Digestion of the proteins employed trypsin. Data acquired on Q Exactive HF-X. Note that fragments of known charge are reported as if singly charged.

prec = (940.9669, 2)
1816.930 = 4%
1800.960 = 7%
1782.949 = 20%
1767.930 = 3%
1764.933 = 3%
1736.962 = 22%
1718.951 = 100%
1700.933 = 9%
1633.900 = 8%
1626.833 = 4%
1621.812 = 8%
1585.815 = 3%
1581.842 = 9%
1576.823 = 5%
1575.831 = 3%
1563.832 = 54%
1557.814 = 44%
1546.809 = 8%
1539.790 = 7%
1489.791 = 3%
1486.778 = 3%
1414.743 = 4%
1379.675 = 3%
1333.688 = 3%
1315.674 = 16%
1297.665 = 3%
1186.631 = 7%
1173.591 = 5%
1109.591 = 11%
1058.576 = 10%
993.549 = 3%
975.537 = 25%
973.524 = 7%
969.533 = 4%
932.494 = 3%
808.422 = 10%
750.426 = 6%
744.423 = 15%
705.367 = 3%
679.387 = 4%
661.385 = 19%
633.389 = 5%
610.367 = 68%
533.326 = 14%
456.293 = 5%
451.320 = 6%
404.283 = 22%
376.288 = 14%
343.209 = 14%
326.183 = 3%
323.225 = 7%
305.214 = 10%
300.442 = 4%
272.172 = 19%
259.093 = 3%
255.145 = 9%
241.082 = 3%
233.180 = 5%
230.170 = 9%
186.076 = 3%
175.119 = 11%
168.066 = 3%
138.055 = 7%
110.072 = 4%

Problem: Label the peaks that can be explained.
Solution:
175.119 → y1
255.145 → y2-NH3
272.172 → y2
305.214 → tag ion
326.183 → y3-NH3
343.209 → y3
376.288 → a1
404.283 → b1
456.293 → y4
533.326 → b2
610.367 → y6
633.389 → a3
661.385 → b3
679.387 → y7-H3PO4
744.423 → b4-CH4SO
750.426 → y8-H3PO4
808.422 → b4
969.533 → b6-CH4SO
975.537 → y10-H3PO4
1173.591 → b8-H3PO4
1379.675 → y13-H3PO4

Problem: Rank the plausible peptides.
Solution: [TMTpro]-VEQM[Oxidation]PQAS[Phospho]PGLAPR
Chance of being right: 99%

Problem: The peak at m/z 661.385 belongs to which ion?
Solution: Peak at m/z 661.385, assigned b3: the first 3 residues (VEQ), charge 1+.

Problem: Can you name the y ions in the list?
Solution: y1, y2, y3, y4 and y6.

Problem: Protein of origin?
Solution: MICAL-like protein 1 (MICALL1, Q8N3F8), residues 571 to 584.